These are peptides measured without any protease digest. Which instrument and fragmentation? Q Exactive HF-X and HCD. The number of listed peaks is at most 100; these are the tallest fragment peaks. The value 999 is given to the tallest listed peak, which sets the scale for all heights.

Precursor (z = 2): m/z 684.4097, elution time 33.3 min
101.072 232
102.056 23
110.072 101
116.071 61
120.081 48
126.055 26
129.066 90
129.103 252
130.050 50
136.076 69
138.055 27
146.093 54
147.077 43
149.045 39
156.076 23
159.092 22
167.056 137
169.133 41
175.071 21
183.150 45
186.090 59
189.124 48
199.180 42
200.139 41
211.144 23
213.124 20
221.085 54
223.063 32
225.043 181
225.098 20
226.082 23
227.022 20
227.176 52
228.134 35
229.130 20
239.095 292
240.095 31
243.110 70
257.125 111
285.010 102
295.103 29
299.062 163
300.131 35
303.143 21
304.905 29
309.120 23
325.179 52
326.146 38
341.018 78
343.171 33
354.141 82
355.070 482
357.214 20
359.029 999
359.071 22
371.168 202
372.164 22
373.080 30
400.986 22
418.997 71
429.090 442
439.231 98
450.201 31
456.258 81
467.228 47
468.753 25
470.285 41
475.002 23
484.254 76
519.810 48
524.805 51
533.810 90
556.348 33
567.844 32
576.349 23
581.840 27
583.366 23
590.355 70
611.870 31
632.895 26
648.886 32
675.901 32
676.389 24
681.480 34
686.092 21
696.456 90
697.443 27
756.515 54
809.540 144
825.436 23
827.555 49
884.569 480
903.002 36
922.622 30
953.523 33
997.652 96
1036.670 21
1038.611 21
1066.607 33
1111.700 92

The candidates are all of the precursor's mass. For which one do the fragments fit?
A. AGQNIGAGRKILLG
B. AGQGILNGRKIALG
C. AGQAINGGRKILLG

A, AGQNIGAGRKILLG. Looking at matched b and y ions, we get 17 for A, 7 for B and 12 for C.

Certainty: 99%
Identified fragments: {"y2": 189.12, "y7": 756.52, "y8": 827.56, "y9": 884.57, "y10": 997.65, "y11": 1111.70, "y11++": 556.35, "y13++": 648.89, "b2": 129.07, "b3": 257.13, "b4": 371.17, "b5": 484.25, "b9": 825.44, "b10": 953.52, "b11": 1066.61, "b11++": 533.81, "b12++": 590.36, "y12-NH3++": 611.87, "b3-NH3": 240.10, "b4-NH3": 354.14, "b5-NH3": 467.23, "b10-NH3++": 468.75, "b11-H2O++": 524.81, "b12-NH3++": 581.84, "a2": 101.07, "a3": 229.13, "a4": 343.17, "a5": 456.26, "a11": 1038.61, "parent-NH3++": 675.90, "internal GAG": 186.09, "internal GQN": 300.13}